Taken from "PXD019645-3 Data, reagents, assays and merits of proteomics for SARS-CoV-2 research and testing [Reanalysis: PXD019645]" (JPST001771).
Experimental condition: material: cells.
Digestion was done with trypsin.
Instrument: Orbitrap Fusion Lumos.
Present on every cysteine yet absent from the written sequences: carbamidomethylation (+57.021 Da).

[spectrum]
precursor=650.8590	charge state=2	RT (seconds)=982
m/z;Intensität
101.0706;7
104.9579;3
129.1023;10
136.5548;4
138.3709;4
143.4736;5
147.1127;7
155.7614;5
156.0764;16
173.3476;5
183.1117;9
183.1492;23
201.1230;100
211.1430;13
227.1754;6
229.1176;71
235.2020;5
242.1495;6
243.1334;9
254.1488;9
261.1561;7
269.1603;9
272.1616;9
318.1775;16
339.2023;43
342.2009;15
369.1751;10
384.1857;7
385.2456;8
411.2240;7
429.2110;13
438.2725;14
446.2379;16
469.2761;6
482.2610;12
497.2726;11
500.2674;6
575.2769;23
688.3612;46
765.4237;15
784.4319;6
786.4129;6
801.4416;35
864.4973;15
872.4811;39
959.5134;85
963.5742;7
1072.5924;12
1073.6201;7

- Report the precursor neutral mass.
  1299.703 Da [(m/z − 1.00728) × 2].

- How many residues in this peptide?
  Number of residues: 12.

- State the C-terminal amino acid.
  Lysine, K.

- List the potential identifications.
  1. DLLSALLEQGNK (0.99)

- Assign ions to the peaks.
  m/z 101.0706: imm Q
m/z 129.1023: y1-18
m/z 147.1127: y1
m/z 201.1230: a2
m/z 227.1754: int LL
m/z 229.1176: b2
m/z 243.1334: int LE
m/z 254.1488: int LSA-18
m/z 261.1561: y2
m/z 272.1616: int LSA
m/z 318.1775: y3
m/z 342.2009: b3
m/z 385.2456: int LLSA
m/z 411.2240: b4-18
m/z 429.2110: y4-17
m/z 446.2379: y4
m/z 482.2610: b5-18
m/z 500.2674: b5
m/z 575.2769: y5
m/z 688.3612: y6
m/z 801.4416: y7
m/z 872.4811: y8
m/z 959.5134: y9
m/z 1072.5924: y10

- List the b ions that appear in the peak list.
  b2, b3 and b5.

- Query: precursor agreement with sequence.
  That is an error of 0.0 ppm, since the calculated m/z is 650.8590.

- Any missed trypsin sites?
  There are none.

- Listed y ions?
  y1, y2, y3, y4, y5, y6, y7, y8, y9 and y10.